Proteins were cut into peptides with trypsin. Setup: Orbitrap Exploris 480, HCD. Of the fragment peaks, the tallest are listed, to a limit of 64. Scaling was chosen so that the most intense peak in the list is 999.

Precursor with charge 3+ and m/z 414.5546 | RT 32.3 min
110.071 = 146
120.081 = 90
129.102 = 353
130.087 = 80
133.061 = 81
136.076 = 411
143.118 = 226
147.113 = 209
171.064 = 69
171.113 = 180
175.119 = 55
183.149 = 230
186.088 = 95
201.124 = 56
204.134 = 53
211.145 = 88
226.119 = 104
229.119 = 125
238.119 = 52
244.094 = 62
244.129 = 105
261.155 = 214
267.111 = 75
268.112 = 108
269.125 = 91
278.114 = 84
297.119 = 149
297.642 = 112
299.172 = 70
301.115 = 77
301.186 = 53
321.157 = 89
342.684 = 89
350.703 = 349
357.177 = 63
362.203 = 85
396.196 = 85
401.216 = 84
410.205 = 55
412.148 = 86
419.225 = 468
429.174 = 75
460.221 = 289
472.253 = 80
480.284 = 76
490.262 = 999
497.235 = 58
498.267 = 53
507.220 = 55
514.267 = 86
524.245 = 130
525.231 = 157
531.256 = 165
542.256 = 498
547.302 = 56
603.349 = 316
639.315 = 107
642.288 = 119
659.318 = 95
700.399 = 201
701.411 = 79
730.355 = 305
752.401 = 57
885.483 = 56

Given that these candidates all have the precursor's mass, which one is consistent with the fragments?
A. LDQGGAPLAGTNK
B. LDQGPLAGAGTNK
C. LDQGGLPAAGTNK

Result: A, LDQGGAPLAGTNK.

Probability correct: 99%
Peaks accounted for: y(5) 490.262; b(6) 542.256; y(4) 419.225; y(1)-H2O 129.102; y(7) 2+ 350.703; y(6) 603.349; int PL-CO 183.149; y(2) 261.155; y(1) 147.113; y(7) 700.399; b(6)-NH3 525.231; b(6)-H2O 524.245; b(2) 229.119; b(7) 639.315; y(2)-NH3 244.129; int GAP 226.119; int QG 186.088; int PL 211.145; y(3) 362.203; y(4)-H2O 401.216; y(1)-NH3 130.087; y(5)-H2O 472.253; int DQG 301.115; b(3) 357.177; int DQ 244.094; b(8) 752.401; y(10) 885.483; a(2) 201.124; y(11)-H2O 2+ 498.267